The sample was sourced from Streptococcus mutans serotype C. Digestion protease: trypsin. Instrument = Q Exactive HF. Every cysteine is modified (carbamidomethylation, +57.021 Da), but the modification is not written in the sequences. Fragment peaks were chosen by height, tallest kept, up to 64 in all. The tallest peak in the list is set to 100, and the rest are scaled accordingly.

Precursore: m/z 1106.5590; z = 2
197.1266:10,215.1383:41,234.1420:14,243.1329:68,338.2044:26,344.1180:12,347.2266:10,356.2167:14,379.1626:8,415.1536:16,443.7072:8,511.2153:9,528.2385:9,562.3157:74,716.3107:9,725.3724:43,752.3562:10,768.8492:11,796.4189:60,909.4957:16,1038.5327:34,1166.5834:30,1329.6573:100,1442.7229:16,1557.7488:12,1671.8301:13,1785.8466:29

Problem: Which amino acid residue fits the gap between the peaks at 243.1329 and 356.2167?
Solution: Between the peaks lies a gap of 113.0838, matching leucine or isoleucine (L/I), for which the residue mass is 113.0841.

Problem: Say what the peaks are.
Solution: 234.14 y2 +SK, 347.23 y3 +L, 562.32 y5 +SQ, 725.37 y6 +Y, 796.42 y7 +A, 909.50 y8 +I, 1038.53 y9 +E, 1166.58 y10 +Q, 1329.66 y11 +Y, 1442.72 y12 +I, 1557.75 y13 +D, 1671.83 y14 +N, 1785.85 y15 +N, 243.13 b2 +EL, 356.22 b3 +L, 338.20 b3-H2O, 752.36 b7-H2O, 215.14 a2, 344.12 int. NND, 415.15 int. ANND

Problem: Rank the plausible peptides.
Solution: ELLANNDIYQEIAYSQLSK - very high, 99%